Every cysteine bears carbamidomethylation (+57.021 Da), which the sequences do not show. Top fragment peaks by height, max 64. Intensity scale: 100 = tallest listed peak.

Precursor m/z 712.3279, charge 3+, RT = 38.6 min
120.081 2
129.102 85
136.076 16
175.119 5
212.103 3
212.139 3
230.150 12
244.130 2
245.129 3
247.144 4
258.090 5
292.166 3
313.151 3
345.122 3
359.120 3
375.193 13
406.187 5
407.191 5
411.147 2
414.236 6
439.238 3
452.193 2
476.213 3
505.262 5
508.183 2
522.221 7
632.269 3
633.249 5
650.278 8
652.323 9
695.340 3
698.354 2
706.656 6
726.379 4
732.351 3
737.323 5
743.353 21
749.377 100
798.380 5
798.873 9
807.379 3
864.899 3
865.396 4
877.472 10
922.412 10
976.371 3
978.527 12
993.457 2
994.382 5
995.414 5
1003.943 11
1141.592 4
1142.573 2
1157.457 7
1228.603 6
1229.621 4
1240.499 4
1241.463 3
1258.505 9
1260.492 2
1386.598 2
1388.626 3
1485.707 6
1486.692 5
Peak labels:
  175.119 y1
  406.187 y3
  505.262 y4
  652.323 y5
  749.377 y6
  375.193 y6++
  877.472 y7
  439.238 y7++
  978.527 y8
  1141.592 y9
  1228.603 y10
  1388.626 y11
  1485.707 y12
  743.353 y12++
  807.379 y13++
  864.899 y14++
  922.412 y15++
  1003.943 y16++
  292.166 b2
  407.191 b3
  522.221 b4
  650.278 b5
  994.382 b8
  1157.457 b9
  1258.505 b10
  1386.598 b11
  865.396 b14++
  732.351 y6-NH3
  798.380 y13-H2O++
  798.873 y13-NH3++
  995.414 y16-NH3++
  632.269 b5-H2O
  633.249 b5-NH3
  976.371 b8-H2O
  1240.499 b10-H2O
  1241.463 b10-NH3
  706.656 p-NH3+++
  212.139 int(TK-H2O)
  230.150 int(TK)
  245.129 int(PF)
  247.144 int(FV)
  258.090 int(PC)
  345.122 int(PCS)
  359.120 int(DDQ)
  508.183 int(PCSY)
  120.081 immonium F
  136.076 immonium Y
Peptide: KYDDQPCSYTKPFVCAR
Estimated confidence: high
Monoisotopic mass: 2133.9612 Da | Error: +0.3 ppm | Bond coverage: 15 of 16 | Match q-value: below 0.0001 | Source protein: C-type lectin domain-containing protein (LOC127363565, A0A8P4GFC2) | Location: 154-170 | Protein's organism: Dicentrarchus labrax | Order taken from the database: C15-A16

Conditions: The biological material was derived from Dicentrarchus labrax. Sample conditions: material: blood serum. The digesting enzyme was trypsin. Spectrometer: Orbitrap Exploris 480.